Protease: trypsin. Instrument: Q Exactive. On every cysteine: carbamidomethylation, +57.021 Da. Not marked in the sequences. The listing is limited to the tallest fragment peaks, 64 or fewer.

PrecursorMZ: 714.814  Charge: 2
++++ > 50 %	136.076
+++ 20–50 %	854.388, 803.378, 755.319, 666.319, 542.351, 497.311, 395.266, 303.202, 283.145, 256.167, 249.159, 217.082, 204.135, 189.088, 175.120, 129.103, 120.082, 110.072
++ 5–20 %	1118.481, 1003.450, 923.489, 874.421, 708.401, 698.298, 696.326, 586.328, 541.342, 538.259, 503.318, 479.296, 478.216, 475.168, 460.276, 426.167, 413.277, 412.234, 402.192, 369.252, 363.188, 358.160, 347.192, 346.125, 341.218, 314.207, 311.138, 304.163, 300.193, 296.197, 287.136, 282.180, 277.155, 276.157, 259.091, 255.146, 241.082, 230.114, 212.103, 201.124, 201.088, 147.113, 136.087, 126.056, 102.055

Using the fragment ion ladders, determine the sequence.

Precursor at m/z 714.814 and 2+, hence neutral mass 1427.613 Da.

y ions in order from the C-terminus, measured from water plus a proton (19.018):
y1 175.120: +156.102 = R
y2 304.163: +129.043 = E
y4 538.259: +234.096 = a gap (could be A + Y, or F + S, or H + P, in either order)
y5 666.319: +128.060 = Q
y6 803.378: +137.059 = H
y7 874.421: +71.043 = A
y8 1003.450: +129.029 = E
y9 1118.481: +115.031 = D
Delta (MH+ - last y): 310.14 = a gap (could be F + Y, in either order)

We read the b series from the N-terminus, starting from a proton (1.007):
b2 311.138: +310.131 = a gap (could be F + Y, in either order)
b3 426.167: +115.029 = D

From these steps alone: (310.131 Da)DEAHQ(234.096 Da)ER.

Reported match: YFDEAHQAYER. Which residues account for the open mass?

- YF: calculated 310.132, observed 310.131
- AY: calculated 234.100, observed 234.096
The peptide's calculated mass is 1427.611 Da.

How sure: 99%
Annotation:
102.055  imm E
110.072  imm H
120.082  imm F
136.076  imm Y
175.120  y(1)
283.145  a(2)
287.136  y(2)-NH3
304.163  y(2)
311.138  b(2)
402.192  y(6)(2+)
426.167  b(3)
538.259  y(4)
666.319  y(5)
803.378  y(6)
874.421  y(7)
1003.450  y(8)
1118.481  y(9)